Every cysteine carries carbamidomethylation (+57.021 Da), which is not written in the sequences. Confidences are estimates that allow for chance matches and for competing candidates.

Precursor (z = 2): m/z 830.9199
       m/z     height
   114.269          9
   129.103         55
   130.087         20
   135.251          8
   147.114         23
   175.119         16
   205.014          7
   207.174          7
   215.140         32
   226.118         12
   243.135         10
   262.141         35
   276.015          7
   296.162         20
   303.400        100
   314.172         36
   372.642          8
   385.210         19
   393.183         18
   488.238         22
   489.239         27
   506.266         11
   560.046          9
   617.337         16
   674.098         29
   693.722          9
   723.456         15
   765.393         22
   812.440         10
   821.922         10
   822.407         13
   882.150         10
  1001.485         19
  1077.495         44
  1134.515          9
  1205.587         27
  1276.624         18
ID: ELAAAKEQNAELMDK
Posterior probability: 99%
PTMs: none
Molecular formula: C69H117N19O26S
Monoisotopic mass: 1659.8138 Da
Precursor mass error: +6.9 ppm
Intensity explained: 54%
Bonds covered: 9 of 14
Precursor neutral mass: 1659.825 Da
Residues the ladder does not order: E1-L2, E7-E11
Fragment matches: y1-H2O (129.103), y9 (1077.495), b3 (314.172), y2 (262.141), a2 (215.140), y4-NH3 (489.239), y10 (1205.587), y1 (147.114), y1-NH3 (130.087), b3-H2O (296.162), b4 (385.210), y11 (1276.624), y3 (393.183), prec-NH3++ (822.407), y4 (506.266), b2 (243.135)

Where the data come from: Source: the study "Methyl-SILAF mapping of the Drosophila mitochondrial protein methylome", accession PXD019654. The sample derives from Drosophila melanogaster. Enzymatic digestion was performed using trypsin. Peptide fragmentation: HCD.